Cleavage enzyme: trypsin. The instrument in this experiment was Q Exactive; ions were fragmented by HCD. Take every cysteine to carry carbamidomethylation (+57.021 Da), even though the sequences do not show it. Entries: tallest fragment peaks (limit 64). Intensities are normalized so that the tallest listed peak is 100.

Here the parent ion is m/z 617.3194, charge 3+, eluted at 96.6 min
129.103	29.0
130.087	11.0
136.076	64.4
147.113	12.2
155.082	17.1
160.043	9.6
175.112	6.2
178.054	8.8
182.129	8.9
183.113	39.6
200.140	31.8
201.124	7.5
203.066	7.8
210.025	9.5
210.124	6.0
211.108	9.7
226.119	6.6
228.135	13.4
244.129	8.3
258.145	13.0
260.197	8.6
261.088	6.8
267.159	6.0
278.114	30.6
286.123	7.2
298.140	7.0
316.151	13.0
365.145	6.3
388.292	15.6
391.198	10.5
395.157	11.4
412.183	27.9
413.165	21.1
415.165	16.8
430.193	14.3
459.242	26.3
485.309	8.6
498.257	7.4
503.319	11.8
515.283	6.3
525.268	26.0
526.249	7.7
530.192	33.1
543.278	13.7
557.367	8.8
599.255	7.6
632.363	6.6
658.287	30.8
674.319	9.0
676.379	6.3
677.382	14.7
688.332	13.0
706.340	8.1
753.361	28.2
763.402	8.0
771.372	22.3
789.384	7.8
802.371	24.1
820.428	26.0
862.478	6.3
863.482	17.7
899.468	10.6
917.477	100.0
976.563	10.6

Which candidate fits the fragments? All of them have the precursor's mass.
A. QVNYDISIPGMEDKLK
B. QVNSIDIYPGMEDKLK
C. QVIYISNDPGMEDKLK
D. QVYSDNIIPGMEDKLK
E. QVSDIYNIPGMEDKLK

Answer: E, QVSDIYNIPGMEDKLK. Looking at matched b and y ions, we get 10 for A, 10 for B, 10 for C, 11 for D and 13 for E.

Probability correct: 99%
Peak labels: 129.103 (y_1-H2O), 130.087 (y_1-NH3), 136.076 (imm. Y), 147.113 (y_1), 155.082 (internal PG), 200.140 (a_2), 203.066 (internal SD), 210.124 (b_2-H2O), 211.108 (b_2-NH3), 228.135 (b_2), 244.129 (internal DK), 260.197 (y_2), 278.114 (internal YN), 286.123 (internal PGM), 298.140 (b_3-NH3), 316.151 (internal SDI), 388.292 (y_3), 391.198 (internal IYN), 412.183 (b_4-H2O), 413.165 (b_4-NH3), 415.165 (internal PGME), 430.193 (b_4), 459.242 (y_8++), 485.309 (y_4-H2O), 503.319 (y_4), 515.283 (a_5), 525.268 (b_5-H2O), 526.249 (b_5-NH3), 530.192 (internal PGMED), 543.278 (b_5), 632.363 (y_5), 658.287 (internal PGMEDK), 688.332 (b_6-H2O), 706.340 (b_6), 763.402 (y_6), 802.371 (b_7-H2O), 820.428 (y_7), 899.468 (y_8-H2O), 917.477 (y_8)